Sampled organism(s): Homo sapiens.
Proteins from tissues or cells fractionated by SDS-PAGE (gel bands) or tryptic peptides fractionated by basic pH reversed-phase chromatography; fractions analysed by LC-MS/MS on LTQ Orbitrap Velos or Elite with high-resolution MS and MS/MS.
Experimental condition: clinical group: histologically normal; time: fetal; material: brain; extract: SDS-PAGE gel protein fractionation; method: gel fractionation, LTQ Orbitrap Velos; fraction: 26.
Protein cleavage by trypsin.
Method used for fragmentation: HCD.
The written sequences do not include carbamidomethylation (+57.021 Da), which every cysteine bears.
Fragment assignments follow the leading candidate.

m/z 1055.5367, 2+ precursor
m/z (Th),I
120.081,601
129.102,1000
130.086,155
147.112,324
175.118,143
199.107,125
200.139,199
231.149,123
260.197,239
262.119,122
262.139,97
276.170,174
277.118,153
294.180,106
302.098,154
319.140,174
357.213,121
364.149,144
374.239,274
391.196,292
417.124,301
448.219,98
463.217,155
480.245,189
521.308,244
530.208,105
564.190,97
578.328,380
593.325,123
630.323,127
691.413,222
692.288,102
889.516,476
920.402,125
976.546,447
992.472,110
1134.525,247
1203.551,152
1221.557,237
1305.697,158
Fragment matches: 120.08 = imm(F); 129.10 = y1-H2O; 130.09 = y1-NH3; 147.11 = y1; 199.11 = internal-PT; 260.20 = y2; 262.12 = internal-FN; 276.17 = b2; 302.10 = internal-N[+0.9840]GE; 319.14 = internal-GFN; 357.21 = y3-NH3; 374.24 = y3; 391.20 = b3; 417.12 = internal-N[+0.9840]GED; 448.22 = b4; 521.31 = y4; 578.33 = y5; 630.32 = internal-PTLGFN; 691.41 = y6; 692.29 = b6; 889.52 = y8; 920.40 = b8; 976.55 = y9; 1134.53 = b10; 1203.55 = b11-H2O; 1221.56 = b11; 1305.70 = y12
Match: KFN[+0.9840]GEDIDTISPTLGFNIK
Probability correct: 99%
Modified residues: deamidation on N3; Chemical formula: C95H148N22O32; Theoretical neutral mass: 2109.0630 Da; Precursor error: -2.0 ppm; Explained intensity: 80%; Cleavages seen: 14 of 18; From protein: ADP-ribosylation factor-like protein 2 (ARL2, P36404); Species: Homo sapiens; Observed mass: 2109.059 Da; Stretches of unproven order: K1-F2, E5-D6, T9-I10, P12-T13